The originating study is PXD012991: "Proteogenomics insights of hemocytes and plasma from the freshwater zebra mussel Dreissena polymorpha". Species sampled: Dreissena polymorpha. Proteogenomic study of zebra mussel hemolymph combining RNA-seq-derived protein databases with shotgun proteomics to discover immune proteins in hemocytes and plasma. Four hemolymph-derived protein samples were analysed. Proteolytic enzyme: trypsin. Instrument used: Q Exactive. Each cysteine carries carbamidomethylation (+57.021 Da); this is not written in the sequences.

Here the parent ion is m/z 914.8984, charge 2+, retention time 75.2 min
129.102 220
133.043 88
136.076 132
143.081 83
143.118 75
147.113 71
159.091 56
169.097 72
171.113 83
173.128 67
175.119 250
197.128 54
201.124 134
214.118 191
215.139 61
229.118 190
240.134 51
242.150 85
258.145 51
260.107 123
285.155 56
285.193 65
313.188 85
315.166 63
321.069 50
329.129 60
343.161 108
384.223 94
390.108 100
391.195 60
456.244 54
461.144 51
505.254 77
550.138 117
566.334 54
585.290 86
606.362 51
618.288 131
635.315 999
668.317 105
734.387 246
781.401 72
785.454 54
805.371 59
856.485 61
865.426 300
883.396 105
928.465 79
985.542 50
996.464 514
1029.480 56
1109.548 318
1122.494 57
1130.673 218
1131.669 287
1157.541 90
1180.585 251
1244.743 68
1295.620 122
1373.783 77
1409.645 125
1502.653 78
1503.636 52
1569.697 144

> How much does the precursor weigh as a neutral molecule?
M = (m/z − 1.00728) × 2 = 1827.782 Da.

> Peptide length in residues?
15 residues.

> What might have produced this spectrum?
VCCNDALMMVPFSER (0.99)

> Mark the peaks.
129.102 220 unassigned
133.043 88 imm C(cam)
136.076 132 unassigned
143.081 83 unassigned
143.118 75 unassigned
147.113 71 unassigned
159.091 56 unassigned
169.097 72 unassigned
171.113 83 unassigned
173.128 67 unassigned
175.119 250 y1
197.128 54 internal VP
201.124 134 unassigned
214.118 191 unassigned
215.139 61 unassigned
229.118 190 unassigned
240.134 51 unassigned
242.150 85 unassigned
258.145 51 unassigned
260.107 123 b2
285.155 56 unassigned
285.193 65 unassigned
313.188 85 unassigned
315.166 63 unassigned
321.069 50 internal CC
329.129 60 unassigned
343.161 108 unassigned
384.223 94 unassigned
390.108 100 internal CND
391.195 60 y3
456.244 54 unassigned
461.144 51 internal CNDA
505.254 77 unassigned
550.138 117 internal CCND
566.334 54 unassigned
585.290 86 unassigned
606.362 51 unassigned
618.288 131 y5-NH3
635.315 999 y5
668.317 105 unassigned
734.387 246 y6
781.401 72 unassigned
785.454 54 unassigned
805.371 59 unassigned
856.485 61 unassigned
865.426 300 y7
883.396 105 unassigned
928.465 79 unassigned
985.542 50 unassigned
996.464 514 y8
1029.480 56 unassigned
1109.548 318 y9
1122.494 57 unassigned
1130.673 218 unassigned
1131.669 287 unassigned
1157.541 90 unassigned
1180.585 251 y10
1244.743 68 unassigned
1295.620 122 y11
1373.783 77 unassigned
1409.645 125 y12
1502.653 78 unassigned
1503.636 52 unassigned
1569.697 144 y13

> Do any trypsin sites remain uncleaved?
No.